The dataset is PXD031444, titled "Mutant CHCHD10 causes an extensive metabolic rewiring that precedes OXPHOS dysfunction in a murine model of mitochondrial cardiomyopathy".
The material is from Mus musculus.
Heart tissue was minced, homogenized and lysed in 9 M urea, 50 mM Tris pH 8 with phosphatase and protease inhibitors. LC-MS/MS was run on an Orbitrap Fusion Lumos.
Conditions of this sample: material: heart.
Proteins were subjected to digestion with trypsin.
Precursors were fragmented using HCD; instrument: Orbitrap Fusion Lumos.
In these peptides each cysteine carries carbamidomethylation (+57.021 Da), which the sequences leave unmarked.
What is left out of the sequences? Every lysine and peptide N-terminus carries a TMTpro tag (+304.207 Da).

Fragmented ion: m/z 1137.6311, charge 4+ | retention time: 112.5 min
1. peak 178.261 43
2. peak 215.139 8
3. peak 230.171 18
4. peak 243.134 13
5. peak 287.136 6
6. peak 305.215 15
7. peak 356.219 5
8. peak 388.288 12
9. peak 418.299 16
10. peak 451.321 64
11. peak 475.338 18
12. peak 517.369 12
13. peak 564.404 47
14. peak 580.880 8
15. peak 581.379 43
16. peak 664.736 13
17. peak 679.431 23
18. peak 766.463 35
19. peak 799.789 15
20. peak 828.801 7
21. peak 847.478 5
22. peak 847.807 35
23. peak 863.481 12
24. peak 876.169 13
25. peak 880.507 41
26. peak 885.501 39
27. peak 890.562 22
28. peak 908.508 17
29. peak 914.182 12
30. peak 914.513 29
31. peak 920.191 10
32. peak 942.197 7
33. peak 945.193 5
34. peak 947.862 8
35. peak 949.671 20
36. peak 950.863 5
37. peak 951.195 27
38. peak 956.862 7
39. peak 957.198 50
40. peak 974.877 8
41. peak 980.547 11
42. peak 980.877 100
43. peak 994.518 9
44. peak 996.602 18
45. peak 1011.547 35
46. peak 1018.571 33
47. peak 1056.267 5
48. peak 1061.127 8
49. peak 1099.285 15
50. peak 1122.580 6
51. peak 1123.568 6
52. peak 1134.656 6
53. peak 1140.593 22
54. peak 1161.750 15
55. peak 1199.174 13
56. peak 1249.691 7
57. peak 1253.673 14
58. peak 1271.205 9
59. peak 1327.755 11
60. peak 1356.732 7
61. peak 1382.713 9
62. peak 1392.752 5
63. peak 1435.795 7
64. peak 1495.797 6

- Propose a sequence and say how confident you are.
  IVKPNGEKPDEFESGISQALLELEMNSDLK (confidence 99%)

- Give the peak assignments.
  internal SQA	287.136
whole tag	305.215
internal LLE	356.219
b1	418.299
y1	451.321
b3^2	475.338
b2	517.369
y2	564.404
y3	679.431
y4	766.463
b15^3	847.478
y5-NH3	863.481
y5	880.507
b17^3	914.182
b17^3 iso1	914.513
b3	949.671
b18^3	956.862
b19^3	980.547
y6-NH3	994.518
y6	1011.547
y7-H2O	1122.580
y7-NH3	1123.568
y7	1140.593
y8	1253.673
y9	1382.713
y10	1495.797

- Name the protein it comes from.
  Small ribosomal subunit protein eS7 (Rps7, P62082), residues 8 to 37.

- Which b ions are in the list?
  b1, b2, b3, b15, b17, b18 and b19.